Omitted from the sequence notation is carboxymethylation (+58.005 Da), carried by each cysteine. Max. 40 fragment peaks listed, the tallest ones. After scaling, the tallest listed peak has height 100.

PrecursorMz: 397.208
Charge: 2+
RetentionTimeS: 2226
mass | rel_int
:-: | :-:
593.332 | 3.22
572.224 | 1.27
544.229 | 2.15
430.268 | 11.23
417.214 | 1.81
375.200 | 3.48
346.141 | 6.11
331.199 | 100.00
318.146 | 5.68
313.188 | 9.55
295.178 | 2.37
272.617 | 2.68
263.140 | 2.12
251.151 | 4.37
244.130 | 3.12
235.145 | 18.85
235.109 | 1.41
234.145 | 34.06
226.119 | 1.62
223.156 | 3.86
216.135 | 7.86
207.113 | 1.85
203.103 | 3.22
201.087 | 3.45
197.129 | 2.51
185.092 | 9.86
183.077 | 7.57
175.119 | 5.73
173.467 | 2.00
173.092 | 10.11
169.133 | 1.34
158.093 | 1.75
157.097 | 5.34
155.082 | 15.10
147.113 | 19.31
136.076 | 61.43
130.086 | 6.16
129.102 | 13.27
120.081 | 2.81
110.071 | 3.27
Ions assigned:
| m/z | ion |
|---|---|
| 129.102 | y1-H2O |
| 130.086 | y1-NH3 |
| 136.076 | immonium Y |
| 147.113 | y1 |
| 157.097 | int PS-CO |
| 169.133 | int VP-CO |
| 173.092 | a2 |
| 183.077 | b2-H2O |
| 185.092 | int PS |
| 197.129 | int VP |
| 201.087 | b2 |
| 207.113 | int AY-CO |
| 216.135 | y2-H2O |
| 234.145 | y2 |
| 235.109 | int AY |
| 235.145 | int YV-CO |
| 263.140 | int YV |
| 313.188 | y3-H2O |
| 331.199 | y3 |
| 346.141 | b3-H2O |
| 430.268 | y4 |
| 593.332 | y5 |
Likeliest peptide: EAYVPSK
Confidence: 0.99
Mods: none
Calculated monoisotopic mass: 792.4018 Da
Protein match: Coronin-1B (CORO1B, Q9BR76)
Protein positions: 394-400
Species: Homo sapiens
Measured neutral mass: 792.401 Da
Order taken from the database: E1-A2

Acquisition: In terms of species, the sample is from Homo sapiens. The sample: material: immortalized podocytes, streptavidin pulldown; treatment: BioID bait Rac1; genotype: nucleotide-free mutant. Peptides were generated by digestion with trypsin. Source instrument: Orbitrap Fusion.